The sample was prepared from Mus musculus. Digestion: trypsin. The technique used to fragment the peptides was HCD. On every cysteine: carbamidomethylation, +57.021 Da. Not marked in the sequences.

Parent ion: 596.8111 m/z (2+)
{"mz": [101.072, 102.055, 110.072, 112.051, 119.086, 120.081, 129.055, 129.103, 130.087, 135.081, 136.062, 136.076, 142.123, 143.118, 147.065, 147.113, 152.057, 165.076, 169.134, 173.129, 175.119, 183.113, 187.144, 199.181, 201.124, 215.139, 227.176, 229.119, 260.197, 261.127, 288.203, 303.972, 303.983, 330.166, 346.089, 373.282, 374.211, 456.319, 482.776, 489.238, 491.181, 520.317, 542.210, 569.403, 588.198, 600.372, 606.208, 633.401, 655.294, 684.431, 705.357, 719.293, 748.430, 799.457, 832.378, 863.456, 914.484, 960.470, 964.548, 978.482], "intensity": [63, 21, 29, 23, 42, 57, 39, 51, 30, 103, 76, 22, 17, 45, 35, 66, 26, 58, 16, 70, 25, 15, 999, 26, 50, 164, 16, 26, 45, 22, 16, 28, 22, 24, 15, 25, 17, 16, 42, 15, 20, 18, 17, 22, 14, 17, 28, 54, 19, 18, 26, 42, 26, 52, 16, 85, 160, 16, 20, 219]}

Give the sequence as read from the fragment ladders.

Neutral precursor mass: 1191.608 Da, from m/z 596.8111 at charge 2+.

y series | from C-terminus | start H2O + H+ (19.018):
y1 147.113: +128.095 = K
y2 260.197: +113.084 = L/I
y3 373.282: +113.085 = L/I
y4 520.317: +147.035 = M(+15.99)
y5 633.401: +113.084 = L/I
y6 748.430: +115.029 = D
y7 863.456: +115.026 = possibly D
y8 978.482: +115.026 = D
From the end of the y ladder to the whole peptide (MH+): 214.13 = a gap that could be L/I + T

b ladder (N-terminus first), start = proton (1.007):
b2 215.139: +214.132 = a gap that could be L/I + T
b3 330.166: +115.027 = D

These singly charged ions give only part of the sequence: [214.132 Da]D[115.026 Da]DLM[Oxidation]LLK. Mass does not tell L from I, so L stands for either.

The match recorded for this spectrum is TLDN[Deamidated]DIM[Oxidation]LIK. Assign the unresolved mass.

214.132 Da is TL, whose residues add up to 214.132.
115.026 Da is N[Deamidated], whose residues add up to 115.027.
Total: 1191.606 Da calculated, 1191.608 Da from the precursor.

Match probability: 99%
Identified fragments: 129.103 (y1-H2O) | 130.087 (y1-NH3) | 147.113 (y1) | 187.144 (a2) | 199.181 (int. LI-CO) | 201.124 (int. LD-CO) | 215.139 (b2) | 227.176 (int. LI) | 229.119 (int. LD) | 260.197 (y2) | 261.127 (int. IM[Oxidation]) | 330.166 (b3) | 346.089 (int. DN[Deamidated]D) | 373.282 (y3) | 374.211 (int. IM[Oxidation]L) | 456.319 (y4-CH4SO) | 489.238 (int. DIM[Oxidation]L) | 491.181 (int. N[Deamidated]DIM[Oxidation]) | 520.317 (y4) | 542.210 (b5-H2O) | 569.403 (y5-CH4SO) | 633.401 (y5) | 655.294 (b6-H2O) | 684.431 (y6-CH4SO) | 748.430 (y6) | 799.457 (y7-CH4SO) | 863.456 (y7) | 914.484 (y8-CH4SO) | 960.470 (y8-H2O) | 978.482 (y8)